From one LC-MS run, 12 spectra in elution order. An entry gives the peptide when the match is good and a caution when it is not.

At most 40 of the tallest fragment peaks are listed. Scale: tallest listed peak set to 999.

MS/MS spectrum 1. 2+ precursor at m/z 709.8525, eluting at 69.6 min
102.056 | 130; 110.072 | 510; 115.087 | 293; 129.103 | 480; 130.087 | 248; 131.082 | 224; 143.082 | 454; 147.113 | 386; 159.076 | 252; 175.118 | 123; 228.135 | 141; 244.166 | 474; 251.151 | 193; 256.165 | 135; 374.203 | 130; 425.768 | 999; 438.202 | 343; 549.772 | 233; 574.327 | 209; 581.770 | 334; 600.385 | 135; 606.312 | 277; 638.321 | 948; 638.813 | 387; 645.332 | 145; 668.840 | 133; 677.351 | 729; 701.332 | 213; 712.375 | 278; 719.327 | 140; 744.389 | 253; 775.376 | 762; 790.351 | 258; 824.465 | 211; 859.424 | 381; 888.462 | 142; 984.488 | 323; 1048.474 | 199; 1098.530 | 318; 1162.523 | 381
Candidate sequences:
- AALNC(cam)IHSLSGM(ox)K picked at isotope +1 [99%]
Formula: C58H100N18O19S2
Calculated monoisotopic mass: 1416.6854 Da
Protein: HEAT repeat-containing protein 1 (HEATR1, A0A8V0Y8Z0)
Observed mass: 1417.690 Da (M+1 peak)
Labelled peaks: 638.32: y6, 775.38: y7, 677.35: parent-CH4SO(2+), 110.07: imm. H, 129.10: y1-H2O, 143.08: b2, 147.11: y1, 1162.52: y10, 438.20: y4, 581.77: y10(2+), 984.49: y9-CH4SO, 1098.53: y10-CH4SO, 115.09: a2, 130.09: y1-NH3, 549.77: y10-CH4SO(2+), 824.47: y8-CH4SO, 888.46: y8, 256.17: b3, 374.20: y4-CH4SO

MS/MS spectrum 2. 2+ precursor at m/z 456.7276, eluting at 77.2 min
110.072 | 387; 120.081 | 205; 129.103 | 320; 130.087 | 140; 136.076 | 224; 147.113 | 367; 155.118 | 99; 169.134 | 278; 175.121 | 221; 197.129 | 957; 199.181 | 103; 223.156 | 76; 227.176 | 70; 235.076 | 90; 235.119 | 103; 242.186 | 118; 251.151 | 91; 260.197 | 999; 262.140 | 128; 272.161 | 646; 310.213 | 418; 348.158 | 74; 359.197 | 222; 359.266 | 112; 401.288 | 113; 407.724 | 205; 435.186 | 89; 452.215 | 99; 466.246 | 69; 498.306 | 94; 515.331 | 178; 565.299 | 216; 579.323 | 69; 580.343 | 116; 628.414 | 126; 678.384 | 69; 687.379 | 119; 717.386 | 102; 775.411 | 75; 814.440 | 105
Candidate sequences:
- M(ox)SIIW(kyn)DK [90%]
Formula: C40H65N9O13S
Calculated monoisotopic mass: 911.4423 Da
Precursor mass error: -1.8 ppm
Observed mass: 911.441 Da
Labelled peaks: 147.11: y1, 129.10: y1-H2O, 565.30: y4, 130.09: y1-NH3, 262.14: y2, 452.22: y3, 235.08: b2, 435.19: y3-NH3, 348.16: b3, 678.38: y5

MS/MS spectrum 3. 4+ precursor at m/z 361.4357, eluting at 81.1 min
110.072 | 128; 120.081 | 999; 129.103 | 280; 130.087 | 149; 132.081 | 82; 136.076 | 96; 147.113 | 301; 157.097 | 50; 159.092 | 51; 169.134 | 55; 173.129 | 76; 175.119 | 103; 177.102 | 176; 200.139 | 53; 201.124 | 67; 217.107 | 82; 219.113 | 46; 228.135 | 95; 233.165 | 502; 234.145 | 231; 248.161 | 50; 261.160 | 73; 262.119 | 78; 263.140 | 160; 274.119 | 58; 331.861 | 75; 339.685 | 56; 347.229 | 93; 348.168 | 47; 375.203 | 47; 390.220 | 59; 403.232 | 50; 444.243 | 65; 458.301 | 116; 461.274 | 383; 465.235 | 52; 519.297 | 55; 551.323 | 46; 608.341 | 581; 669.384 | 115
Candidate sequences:
- VDWLTEK(cam)MHAR [10%]
- VDWLTEKMH(cam)AR [5%]
- ELFLQKSDM(ox)TSK [5%]
Observed mass: 1441.714 Da
Labelled peaks (best match): 110.07: imm. H, 175.12: y1, 465.24: b7(2+), 159.09: imm. W

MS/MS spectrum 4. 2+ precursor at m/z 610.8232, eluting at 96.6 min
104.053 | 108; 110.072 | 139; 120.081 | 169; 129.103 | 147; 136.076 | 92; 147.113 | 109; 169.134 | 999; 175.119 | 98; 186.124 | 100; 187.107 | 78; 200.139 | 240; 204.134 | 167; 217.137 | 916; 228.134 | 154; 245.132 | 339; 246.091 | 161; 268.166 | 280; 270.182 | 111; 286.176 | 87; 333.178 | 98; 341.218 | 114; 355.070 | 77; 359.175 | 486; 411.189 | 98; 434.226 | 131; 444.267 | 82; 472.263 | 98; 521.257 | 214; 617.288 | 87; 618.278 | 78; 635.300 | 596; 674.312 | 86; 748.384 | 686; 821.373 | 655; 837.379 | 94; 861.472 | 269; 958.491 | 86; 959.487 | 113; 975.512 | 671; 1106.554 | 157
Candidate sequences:
- LMNLINSTEGK picked at isotope +1 [99%]
Formula: C51H90N14O18S
Calculated monoisotopic mass: 1218.6278 Da
Protein: Thyroid hormone receptor interactor 11 (TRIP11, A0A8V0YKE2)
Observed mass: 1219.632 Da (M+1 peak)
Labelled peaks: 217.14: a2, 748.38: y7, 975.51: y9, 635.30: y6, 359.18: b3, 245.13: b2, 861.47: y8, 200.14: internal NL-CO, 521.26: y5, 204.13: y2, 246.09: internal MN, 1106.55: y10, 228.13: internal NL, 129.10: y1-H2O, 434.23: y4, 341.22: internal NLI, 959.49: y9-NH3 iso1, 147.11: y1, 104.05: imm. M, 186.12: y2-H2O, 333.18: y3, 472.26: b4, 617.29: y6-H2O, 958.49: y9-NH3, 444.27: a4, 618.28: y6-NH3, 187.11: y2-NH3

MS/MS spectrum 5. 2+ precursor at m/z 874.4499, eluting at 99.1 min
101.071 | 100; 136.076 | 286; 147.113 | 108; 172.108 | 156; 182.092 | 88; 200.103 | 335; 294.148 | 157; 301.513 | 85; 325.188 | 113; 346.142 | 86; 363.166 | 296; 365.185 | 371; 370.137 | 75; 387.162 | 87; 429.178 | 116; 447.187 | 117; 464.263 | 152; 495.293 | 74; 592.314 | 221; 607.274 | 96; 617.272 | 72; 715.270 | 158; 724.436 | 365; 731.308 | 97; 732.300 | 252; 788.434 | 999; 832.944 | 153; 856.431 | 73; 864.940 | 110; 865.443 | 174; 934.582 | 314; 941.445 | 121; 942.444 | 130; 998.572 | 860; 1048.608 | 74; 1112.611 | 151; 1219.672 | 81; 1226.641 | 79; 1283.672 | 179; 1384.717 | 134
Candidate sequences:
- QAYTGNNPLPVQVAM(ox)K picked at isotope +1 [99%]
Formula: C76H123N21O24S
Calculated monoisotopic mass: 1745.8771 Da
Protein: Mitochondrial import receptor subunit TOM70 (TOMM70, F1NNH9)
Observed mass: 1746.885 Da (M+1 peak)
Labelled peaks: 788.43: y7, 998.57: y9, 365.19: y3, 724.44: y7-CH4SO, 200.10: b2, 363.17: b3, 136.08: imm. Y, 732.30: b7-NH3, 592.31: y5, 1283.67: y12, 865.44: parent-NH3(2+), 294.15: y2, 172.11: a2, 1112.61: y10, 1384.72: y13, 942.44: b9-NH3, 941.45: b9-H2O, 447.19: b4-NH3, 325.19: internal NPL, 864.94: parent-H2O(2+), 147.11: y1, 101.07: a1, 731.31: b7-H2O, 182.09: b2-H2O, 387.16: internal TGNN, 346.14: b3-NH3, 1219.67: y12-CH4SO, 1226.64: y11, 495.29: internal PVQVA, 1048.61: y10-CH4SO, 617.27: b6-H2O

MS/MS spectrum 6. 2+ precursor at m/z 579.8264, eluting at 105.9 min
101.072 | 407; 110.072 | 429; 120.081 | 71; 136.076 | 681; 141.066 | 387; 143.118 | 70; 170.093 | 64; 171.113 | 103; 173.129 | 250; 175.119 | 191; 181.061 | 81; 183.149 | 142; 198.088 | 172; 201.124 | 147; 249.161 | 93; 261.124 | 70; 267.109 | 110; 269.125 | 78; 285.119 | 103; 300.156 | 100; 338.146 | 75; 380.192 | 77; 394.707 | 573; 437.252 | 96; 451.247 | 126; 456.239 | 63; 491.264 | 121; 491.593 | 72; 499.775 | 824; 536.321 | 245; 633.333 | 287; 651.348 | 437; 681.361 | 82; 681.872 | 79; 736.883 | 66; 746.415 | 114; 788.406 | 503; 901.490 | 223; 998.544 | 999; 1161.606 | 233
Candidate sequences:
- GLELIGAGSSVR [75%]
Observed mass: 1157.638 Da
Labelled peaks: 633.33: y7, 175.12: y1, 746.42: y8, 171.11: b2, 300.16: b3, 143.12: a2

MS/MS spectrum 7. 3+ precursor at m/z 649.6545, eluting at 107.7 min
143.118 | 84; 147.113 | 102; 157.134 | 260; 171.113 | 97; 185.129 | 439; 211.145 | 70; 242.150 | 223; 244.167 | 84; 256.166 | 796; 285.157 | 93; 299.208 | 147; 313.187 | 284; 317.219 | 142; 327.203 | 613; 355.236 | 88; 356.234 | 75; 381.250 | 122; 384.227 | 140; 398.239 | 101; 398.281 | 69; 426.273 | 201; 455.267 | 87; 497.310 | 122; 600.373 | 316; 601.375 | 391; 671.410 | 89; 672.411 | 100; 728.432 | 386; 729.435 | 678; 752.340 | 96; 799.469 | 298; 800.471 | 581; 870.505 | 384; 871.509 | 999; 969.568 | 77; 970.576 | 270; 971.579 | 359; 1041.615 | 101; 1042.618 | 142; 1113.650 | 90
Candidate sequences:
- NPELLK(cam)QWEYC(cam)GQPK [20%]
- (cam)-NPELLKQWEYC(cam)GQPK [5%]
Observed mass: 1945.942 Da
Labelled peaks (best match): 147.11: y1, 752.34: y6, 244.17: y2

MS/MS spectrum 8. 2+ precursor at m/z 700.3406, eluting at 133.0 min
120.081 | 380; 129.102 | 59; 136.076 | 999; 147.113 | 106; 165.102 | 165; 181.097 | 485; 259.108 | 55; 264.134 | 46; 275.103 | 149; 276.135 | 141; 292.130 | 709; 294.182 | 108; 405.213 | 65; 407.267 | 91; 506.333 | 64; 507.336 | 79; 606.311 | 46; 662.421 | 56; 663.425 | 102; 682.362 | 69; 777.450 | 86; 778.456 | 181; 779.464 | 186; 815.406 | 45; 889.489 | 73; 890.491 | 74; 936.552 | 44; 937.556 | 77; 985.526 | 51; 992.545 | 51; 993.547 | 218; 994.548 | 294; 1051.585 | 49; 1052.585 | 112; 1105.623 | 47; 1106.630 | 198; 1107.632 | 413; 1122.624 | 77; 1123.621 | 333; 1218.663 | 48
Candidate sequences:
- MGPEGLANLHLTM(ox) [45%]
Observed mass: 1398.667 Da
Labelled peaks: 985.53: y9, 606.31: y11(2+), 815.41: y7

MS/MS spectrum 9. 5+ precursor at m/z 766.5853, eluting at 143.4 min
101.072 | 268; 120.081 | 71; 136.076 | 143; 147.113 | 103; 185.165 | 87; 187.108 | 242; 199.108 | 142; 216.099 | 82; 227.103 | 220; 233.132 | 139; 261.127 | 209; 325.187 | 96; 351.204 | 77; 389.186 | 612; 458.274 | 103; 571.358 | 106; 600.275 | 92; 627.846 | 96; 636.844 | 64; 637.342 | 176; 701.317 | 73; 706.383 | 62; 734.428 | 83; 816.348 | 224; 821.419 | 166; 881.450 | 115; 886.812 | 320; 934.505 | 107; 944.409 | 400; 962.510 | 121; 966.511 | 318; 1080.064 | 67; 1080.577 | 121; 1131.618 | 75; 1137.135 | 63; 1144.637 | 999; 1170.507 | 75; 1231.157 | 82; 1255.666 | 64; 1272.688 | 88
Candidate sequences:
- EREGQTDQPEPTSTLNLPLQHNHTAADLYLSPVR picked at isotope +1 [80%]
- EREGQTDQPEPTSTLN(deam)LPLQHNHTAADLYLSPVR [10%]
Protein: Retinoblastoma-associated protein (RB1, Q90600)
Observed mass: 3827.890 Da (M+1 peak)
Labelled peaks (best match): 944.41: b8, 886.81: y24(3+), 966.51: y17(2+), 101.07: imm. Q, 816.35: b7, 136.08: imm. Y, 571.36: y5, 458.27: y4, 325.19: internal NLP, 600.28: b5, 734.43: y6, 1170.51: b10, 701.32: b6

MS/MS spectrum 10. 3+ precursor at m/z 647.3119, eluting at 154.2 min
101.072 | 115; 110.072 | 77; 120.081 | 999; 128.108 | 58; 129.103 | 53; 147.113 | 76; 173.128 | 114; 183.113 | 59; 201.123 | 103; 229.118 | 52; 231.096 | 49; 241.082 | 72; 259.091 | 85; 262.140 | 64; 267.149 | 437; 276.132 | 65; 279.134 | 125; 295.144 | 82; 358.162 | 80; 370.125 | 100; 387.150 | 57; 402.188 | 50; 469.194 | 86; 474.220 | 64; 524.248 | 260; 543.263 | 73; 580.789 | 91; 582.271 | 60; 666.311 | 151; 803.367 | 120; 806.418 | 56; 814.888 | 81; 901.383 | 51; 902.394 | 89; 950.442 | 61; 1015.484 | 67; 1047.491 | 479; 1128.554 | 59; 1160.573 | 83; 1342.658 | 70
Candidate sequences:
- FFQEEVLPFHAEW(kyn)EK [70%]
Observed mass: 1938.914 Da
Labelled peaks: 120.08: imm. F, 1047.49: y8, 267.15: a2, 524.25: y8(2+), 666.31: y5, 803.37: y6, 101.07: imm. Q, 201.12: internal EV-CO, 580.79: y9(2+), 259.09: internal EE, 1160.57: y9, 295.14: b2, 814.89: y13-NH3(2+), 358.16: internal EEV, 110.07: imm. H, 147.11: y1, 241.08: internal EE-H2O, 950.44: y7, 582.27: internal PFHAE, 387.15: internal QEE, 129.10: y1-H2O, 229.12: internal EV, 402.19: y6(2+), 231.10: internal EE-CO

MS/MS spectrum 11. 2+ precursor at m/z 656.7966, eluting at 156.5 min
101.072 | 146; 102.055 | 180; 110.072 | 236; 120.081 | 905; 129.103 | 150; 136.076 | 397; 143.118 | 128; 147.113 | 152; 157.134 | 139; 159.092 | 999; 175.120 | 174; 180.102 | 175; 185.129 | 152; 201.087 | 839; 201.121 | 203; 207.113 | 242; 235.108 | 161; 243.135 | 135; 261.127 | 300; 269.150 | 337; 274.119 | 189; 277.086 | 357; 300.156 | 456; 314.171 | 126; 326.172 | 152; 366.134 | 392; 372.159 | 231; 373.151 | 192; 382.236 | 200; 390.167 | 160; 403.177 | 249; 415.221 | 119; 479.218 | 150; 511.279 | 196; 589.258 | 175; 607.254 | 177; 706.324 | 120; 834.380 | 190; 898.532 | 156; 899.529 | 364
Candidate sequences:
- FSWADVQLM(ox)EA [99%]
Formula: C59H85N13O19S
Calculated monoisotopic mass: 1311.5805 Da
Precursor mass error: -1.4 ppm
Observed mass: 1311.579 Da
Specificity: one end was not made by the enzyme
Labelled peaks: 159.09: imm. W, 120.08: imm. F, 201.09: y2-H2O, 366.13: y3, 277.09: internal M(ox)E, 261.13: internal LM(ox), 403.18: b3-H2O, 207.11: a2, 372.16: internal LM(ox)E-H2O, 373.15: internal WAD, 834.38: b7, 274.12: internal SW, 102.06: imm. E, 607.25: b5, 235.11: b2, 390.17: internal LM(ox)E, 479.22: y4, 101.07: imm. Q, 706.32: b6, 415.22: y4-CH4SO

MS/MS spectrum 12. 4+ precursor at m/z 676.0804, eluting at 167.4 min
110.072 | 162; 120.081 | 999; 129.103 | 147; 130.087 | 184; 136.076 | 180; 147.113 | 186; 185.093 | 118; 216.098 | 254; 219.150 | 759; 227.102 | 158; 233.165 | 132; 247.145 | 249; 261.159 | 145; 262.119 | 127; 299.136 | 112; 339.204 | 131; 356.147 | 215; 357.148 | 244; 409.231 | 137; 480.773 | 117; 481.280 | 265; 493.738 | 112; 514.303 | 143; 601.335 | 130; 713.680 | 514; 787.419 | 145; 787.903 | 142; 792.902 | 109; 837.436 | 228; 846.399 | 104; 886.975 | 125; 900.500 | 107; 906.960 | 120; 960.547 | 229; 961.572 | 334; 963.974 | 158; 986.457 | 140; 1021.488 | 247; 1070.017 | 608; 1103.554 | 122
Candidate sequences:
- VFNTTPDDLDMHVIYDVSH(cam)NIAK [35%]
Observed mass: 2700.292 Da
Labelled peaks: 120.08: imm. F, 219.15: a2, 1070.02: y18(2+), 713.68: y18(3+), 216.10: internal NT, 247.15: b2, 1021.49: y17(2+), 147.11: y1, 130.09: y1-NH3, 136.08: imm. Y, 110.07: imm. H, 963.97: y16(2+), 129.10: y1-H2O, 986.46: b9-NH3, 262.12: internal FN, 1103.55: y9

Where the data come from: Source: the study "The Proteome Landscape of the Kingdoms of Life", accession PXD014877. Experimental condition: organism: Gallus gallus; fraction: high-pH fraction 7. Digested with trypsin. Measured on Q Exactive (HCD).